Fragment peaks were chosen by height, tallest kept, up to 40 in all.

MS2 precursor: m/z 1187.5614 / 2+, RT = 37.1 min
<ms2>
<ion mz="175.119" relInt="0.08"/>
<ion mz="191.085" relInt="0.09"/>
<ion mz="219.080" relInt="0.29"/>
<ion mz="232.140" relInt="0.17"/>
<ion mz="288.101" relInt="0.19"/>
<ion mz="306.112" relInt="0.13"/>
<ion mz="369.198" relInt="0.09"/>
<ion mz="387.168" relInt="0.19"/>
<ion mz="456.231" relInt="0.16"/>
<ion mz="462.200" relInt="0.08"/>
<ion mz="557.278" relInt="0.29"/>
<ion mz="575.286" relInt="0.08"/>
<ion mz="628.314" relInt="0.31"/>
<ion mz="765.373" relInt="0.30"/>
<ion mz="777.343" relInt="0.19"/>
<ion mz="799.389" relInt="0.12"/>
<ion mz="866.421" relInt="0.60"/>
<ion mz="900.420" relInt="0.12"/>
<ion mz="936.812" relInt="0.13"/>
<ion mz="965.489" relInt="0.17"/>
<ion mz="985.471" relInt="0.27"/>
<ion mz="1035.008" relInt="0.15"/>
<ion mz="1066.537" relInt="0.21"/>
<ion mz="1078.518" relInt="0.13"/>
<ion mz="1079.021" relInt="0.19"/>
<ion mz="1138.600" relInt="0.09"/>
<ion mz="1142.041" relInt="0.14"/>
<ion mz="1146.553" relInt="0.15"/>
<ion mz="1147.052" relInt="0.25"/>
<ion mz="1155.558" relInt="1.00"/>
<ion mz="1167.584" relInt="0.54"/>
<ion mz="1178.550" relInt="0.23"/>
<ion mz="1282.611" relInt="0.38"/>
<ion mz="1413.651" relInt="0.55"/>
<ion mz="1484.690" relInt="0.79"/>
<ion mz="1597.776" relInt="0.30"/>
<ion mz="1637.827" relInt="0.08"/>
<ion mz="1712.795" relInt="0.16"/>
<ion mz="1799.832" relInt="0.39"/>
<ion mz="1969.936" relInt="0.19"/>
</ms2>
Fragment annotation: y1 175.119; a2 191.085; b2 219.080; y2 232.140; b3-H2O 288.101; b3 306.112; y3 369.198; b4-H2O 387.168; y4 456.231; b5 462.200; y5 557.278; b6 575.286; y6 628.314; y7 765.373; b8 777.343; y15++ 799.389; y8 866.421; y17++ 900.420; y9 965.489; y19++ 985.471; y20++ 1035.008; y10 1066.537; y21++ 1078.518; y21++ isotope 1079.021; precursor-CH4SO++ 1155.558; y11 1167.584; precursor-H2O++ 1178.550; y12 1282.611; y13 1413.651; y14 1484.690; y15 1597.776; y16 1712.795; y17 1799.832; y19 1969.936
Assignment: M(ox)ASVGLSDIAMDTTVTHATSHGR (prob. 0.99)
PTMs: oxidation on M1 | Chemical formula: C96H160N30O36S2 | Calculated monoisotopic mass: 2373.1053 Da | Precursor error: +1.2 ppm | Bonds covered: 21 of 22 | Protein: Basement membrane-specific heparan sulfate proteoglycan core protein (HSPG2, P98160) | Protein positions: 702-724

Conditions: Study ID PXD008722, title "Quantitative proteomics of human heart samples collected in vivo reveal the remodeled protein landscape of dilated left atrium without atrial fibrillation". Origin (species): Homo sapiens. Sample details: material: right atrium biopsy; clinical group: mitral valve regurgitation; fraction: 8. Digest: trypsin. Tandem mass spectra were obtained on Q Exactive by means of HCD fragmentation.